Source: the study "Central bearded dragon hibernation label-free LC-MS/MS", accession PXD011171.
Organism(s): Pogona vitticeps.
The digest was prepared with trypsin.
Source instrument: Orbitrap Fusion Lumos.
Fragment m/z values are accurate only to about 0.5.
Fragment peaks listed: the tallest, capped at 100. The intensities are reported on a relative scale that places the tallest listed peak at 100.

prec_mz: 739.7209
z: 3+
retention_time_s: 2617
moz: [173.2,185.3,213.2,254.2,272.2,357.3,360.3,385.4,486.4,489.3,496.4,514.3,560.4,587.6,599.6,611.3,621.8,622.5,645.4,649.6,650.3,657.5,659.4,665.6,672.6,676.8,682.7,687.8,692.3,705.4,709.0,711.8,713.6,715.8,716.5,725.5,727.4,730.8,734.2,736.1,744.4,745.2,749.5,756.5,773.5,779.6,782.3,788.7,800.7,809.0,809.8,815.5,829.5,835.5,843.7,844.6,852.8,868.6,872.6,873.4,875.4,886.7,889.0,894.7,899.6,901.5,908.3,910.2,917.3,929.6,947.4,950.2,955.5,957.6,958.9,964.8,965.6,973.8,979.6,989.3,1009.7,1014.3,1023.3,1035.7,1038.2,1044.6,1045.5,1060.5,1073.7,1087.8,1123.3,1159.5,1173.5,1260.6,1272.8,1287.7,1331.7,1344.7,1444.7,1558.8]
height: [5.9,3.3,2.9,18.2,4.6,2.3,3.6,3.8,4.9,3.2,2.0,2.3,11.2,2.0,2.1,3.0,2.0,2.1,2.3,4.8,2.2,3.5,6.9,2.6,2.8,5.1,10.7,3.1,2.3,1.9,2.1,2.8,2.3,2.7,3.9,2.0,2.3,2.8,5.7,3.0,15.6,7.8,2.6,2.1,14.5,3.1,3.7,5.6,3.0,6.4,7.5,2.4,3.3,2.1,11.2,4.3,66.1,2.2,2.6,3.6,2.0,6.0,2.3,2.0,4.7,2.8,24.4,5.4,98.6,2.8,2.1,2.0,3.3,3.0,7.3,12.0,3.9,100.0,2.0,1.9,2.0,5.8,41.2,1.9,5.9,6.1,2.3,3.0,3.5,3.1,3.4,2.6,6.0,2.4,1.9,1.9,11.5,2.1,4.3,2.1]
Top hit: ATVLESEGTRESAINVAEGRK (very strong, 99%)
Formula: C91H157N29O35; Calculated monoisotopic mass: 2216.1397 Da; Error: +0.5 ppm; Bonds covered: 15 of 20; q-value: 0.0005; Protein: Stomatin-like protein 2, mitochondrial (STOML2, A0ABM5FUT6); Position in protein: 247-267; Species: Pogona vitticeps; Order not fixed by the main ion series: G8-T9, R10-S12, G19-K21
Peak labels: {"y18++": 973.8, "y17++": 917.3, "y16++": 852.8, "y19++": 1023.3, "y17-H2O++": 908.3, "b3-H2O": 254.2, "y14++": 744.4, "y7": 773.5, "y18-H2O++": 964.8, "b13": 1331.7, "y16-H2O++": 843.7, "y5": 560.4, "y19+++": 682.7, "y6": 659.4, "y15++": 809.0, "y8": 886.7, "b2": 173.2, "b3": 272.2, "b14": 1444.7, "b4": 385.4, "y3": 360.3, "y20++": 1073.7, "b16++": 829.5, "y4": 489.3, "y9": 957.6, "b18++": 929.6, "y12++": 665.6, "b12": 1260.6, "y8-H2O": 868.6, "b15": 1558.8, "y7-NH3": 756.5}